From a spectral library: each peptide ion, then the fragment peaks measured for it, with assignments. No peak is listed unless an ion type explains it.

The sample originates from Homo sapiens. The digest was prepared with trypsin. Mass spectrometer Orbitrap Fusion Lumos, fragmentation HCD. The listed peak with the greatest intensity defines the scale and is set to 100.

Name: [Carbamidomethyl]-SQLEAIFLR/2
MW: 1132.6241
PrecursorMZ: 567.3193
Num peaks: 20
117.065 17 a1
120.080 5 imm F
175.118 6 y1
245.123 6 a2
255.107 11 b2-H2O
273.118 50 b2
288.201 3 y2
386.201 9 b3
435.269 19 y3
486.285 4 y8-H2O++
515.242 3 b4
548.353 10 y4
558.801 4 prec-NH3++
586.278 4 b5
619.389 31 y5
730.420 3 y6-H2O
748.431 64 y6
861.514 100 y7
972.543 6 y8-NH3
989.576 4 y8
Confidence: very likely, 90%